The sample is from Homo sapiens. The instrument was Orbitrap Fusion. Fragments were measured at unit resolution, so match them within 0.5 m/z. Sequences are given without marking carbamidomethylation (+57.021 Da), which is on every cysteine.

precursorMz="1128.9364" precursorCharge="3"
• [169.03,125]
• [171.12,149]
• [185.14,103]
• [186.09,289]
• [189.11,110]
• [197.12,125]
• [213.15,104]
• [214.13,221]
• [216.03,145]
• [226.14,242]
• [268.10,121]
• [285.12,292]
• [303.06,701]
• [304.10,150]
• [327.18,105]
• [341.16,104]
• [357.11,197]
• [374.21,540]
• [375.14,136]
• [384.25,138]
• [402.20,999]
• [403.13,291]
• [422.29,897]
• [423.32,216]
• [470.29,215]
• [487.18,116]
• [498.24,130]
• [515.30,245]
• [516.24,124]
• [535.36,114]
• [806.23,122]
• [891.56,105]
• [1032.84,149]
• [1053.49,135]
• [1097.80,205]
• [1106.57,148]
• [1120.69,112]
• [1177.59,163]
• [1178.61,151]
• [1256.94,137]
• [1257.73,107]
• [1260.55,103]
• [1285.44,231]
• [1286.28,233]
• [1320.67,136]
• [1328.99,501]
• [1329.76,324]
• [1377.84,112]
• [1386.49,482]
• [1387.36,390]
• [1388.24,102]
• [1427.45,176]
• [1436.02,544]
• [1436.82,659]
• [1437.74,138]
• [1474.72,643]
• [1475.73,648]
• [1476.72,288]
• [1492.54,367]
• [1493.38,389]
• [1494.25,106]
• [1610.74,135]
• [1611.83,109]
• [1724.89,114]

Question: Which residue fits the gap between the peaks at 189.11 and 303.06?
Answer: The gap equals 113.95 and corresponds to asparagine (N), which has a residue mass of 114.04.

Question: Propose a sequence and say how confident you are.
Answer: STNVIVDSGGFDELGGLLK[Label:13C(6)15N(2)]PTVASQNQNLPVAK[Label:13C(6)15N(2)]
P(correct): 0.99

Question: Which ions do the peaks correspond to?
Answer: 402.20 [b4] | 422.29 [y4] | 303.06 [b3] | 1475.73 [y14 13C] | 1474.72 [y14] | 1436.02 [y28^2] | 374.21 [a4] | 1328.99 [y26^2] | 1386.49 [y27^2] | 1492.54 [y29^2] | 285.12 [b3-H2O] | 403.13 [b4 13C] | 515.30 [b5] | 226.14 [y2] | 1285.44 [y25^2] | 423.32 [y4 13C] | 1177.59 [y11] | 1178.61 [y11 13C] | 1032.84 [y20^2] | 171.12 [b2-H2O] | 1106.57 [y10] | 384.25 [b4-H2O] | 1256.94 [y24^2] | 498.24 [b5-NH3] | 806.23 [y15^2] | 268.10 [y5^2] | 535.36 [y5] | 1377.84 [y13] | 189.11 [b2] | 891.56 [y8]

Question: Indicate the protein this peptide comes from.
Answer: Phosphatidylinositol-binding clathrin assembly protein (PICALM, Q13492), residues 497 to 529.

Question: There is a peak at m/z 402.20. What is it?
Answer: Identity of m/z 402.20: b4 - the first 4 residues (STNV), charge 1+.

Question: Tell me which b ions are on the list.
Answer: b2, b3, b4 and b5.

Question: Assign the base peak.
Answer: It is b4 at m/z 402.20: the first 4 residues (STNV), charge 1+.